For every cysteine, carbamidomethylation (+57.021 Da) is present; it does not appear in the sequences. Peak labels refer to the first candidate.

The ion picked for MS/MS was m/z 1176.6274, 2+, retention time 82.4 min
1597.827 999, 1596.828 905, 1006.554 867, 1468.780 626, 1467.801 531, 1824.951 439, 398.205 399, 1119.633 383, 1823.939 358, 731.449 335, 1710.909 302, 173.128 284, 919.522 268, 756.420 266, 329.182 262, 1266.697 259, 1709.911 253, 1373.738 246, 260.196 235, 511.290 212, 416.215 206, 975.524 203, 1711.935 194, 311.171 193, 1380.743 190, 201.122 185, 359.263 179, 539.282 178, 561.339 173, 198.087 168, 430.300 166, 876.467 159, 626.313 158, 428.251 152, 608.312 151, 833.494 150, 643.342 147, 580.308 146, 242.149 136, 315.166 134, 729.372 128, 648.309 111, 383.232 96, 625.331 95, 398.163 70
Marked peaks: y2 260.196, y3 359.263, y4 430.300, y5 561.339, y7 731.449, y9 919.522, y10 1006.554, y11 1119.633, y12 1266.697, y13 1380.743, y14 1467.801, y15 1596.828, y16 1709.911, y17 1823.939, b2 201.122, b3 329.182, b4 416.215, b6 643.342, b7 756.420, b3-H2O 311.171, b4-H2O 398.205, b5-H2O 511.290, b6-H2O 625.331, b6-NH3 626.313, a2 173.128, int. LQ 242.149, int. SLN 315.166, int. SLNI 428.251, y15 isotope 1597.827, y16 isotope 1710.909, y17 isotope 1824.951
Peptide matches:
* SLQSLNIESNFISSTGLMAVLK, 0.99
PTMs: none
Formula: C103H174N26O34S
Monoisotopic mass: 2351.2406 Da
Precursor mass error: -0.2 ppm
Cleavages seen: 17 of 21
Protein: Tropomodulin-4 (Tmod4, Q9JLH8)
Residues: 253-274
Precursor neutral mass: 2351.240 Da

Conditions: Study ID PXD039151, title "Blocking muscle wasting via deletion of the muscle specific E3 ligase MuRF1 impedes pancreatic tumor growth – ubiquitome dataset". The biological material was derived from Mus musculus. The sample: material: tibialis anterior muscle (pooled); extract: diGly (K-ε-GG) ubiquitin remnant peptide enrichment. The digesting enzyme was trypsin. Data were collected with HCD fragmentation on Orbitrap Fusion Lumos.